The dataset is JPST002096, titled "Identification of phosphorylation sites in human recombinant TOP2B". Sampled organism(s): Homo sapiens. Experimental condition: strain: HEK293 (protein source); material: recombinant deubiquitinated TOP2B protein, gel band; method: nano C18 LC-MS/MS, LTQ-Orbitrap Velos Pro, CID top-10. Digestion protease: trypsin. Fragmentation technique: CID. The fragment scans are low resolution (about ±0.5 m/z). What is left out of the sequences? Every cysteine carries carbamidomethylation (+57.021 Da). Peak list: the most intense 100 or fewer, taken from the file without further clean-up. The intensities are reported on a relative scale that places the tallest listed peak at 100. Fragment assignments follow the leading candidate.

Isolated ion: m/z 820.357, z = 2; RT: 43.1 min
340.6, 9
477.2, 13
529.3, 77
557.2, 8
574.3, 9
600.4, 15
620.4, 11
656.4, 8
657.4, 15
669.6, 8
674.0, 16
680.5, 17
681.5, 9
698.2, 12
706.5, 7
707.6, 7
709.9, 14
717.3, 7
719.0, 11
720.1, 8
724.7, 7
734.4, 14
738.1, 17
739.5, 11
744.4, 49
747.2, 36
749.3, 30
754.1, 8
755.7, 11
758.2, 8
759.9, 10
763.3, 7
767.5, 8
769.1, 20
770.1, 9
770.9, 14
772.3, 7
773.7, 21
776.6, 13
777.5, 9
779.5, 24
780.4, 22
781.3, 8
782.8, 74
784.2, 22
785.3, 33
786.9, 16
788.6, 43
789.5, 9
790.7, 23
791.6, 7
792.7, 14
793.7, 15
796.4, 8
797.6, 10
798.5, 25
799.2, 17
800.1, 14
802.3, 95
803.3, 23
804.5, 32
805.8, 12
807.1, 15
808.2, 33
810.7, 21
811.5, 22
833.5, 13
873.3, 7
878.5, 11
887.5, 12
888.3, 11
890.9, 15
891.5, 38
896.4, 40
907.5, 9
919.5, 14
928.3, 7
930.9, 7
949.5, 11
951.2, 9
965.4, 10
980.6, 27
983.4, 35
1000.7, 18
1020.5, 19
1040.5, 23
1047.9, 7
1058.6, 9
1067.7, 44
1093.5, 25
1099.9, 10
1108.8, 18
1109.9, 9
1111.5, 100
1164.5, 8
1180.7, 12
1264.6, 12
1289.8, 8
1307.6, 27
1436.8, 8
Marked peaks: 529.3 [y(6)], 600.4 [y(7) +A], 657.4 [y(8) +G], 744.4 [y(9) +S], 891.5 [y(10) +F], 1020.5 [y(11) +E], 1264.6 [y(13) +DE], 620.4 [b(5)], 749.3 [b(6) +E], 896.4 [b(7) +F], 983.4 [b(8) +S], 1040.5 [b(9) +G], 1111.5 [b(10) +A], 1307.6 [b(12) +PV], 1436.8 [b(13) +E], 965.4 [b(8)-H2O], 1093.5 [b(10)-H2O], 811.5 [parent-H2O++]
ID: VEFDEEFSGAPVEGAG (0.99)
Modified residues: none
Formula: C72H102N16O28
Explained intensity: 30%
Bonds covered: 9 of 15
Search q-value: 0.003
Taxon: Homo sapiens
Measured neutral mass: 1638.699 Da
Specificity: one end was not made by the enzyme
Residues the ladder does not order: V1-F3, D4-E5, P11-V12, G14-G16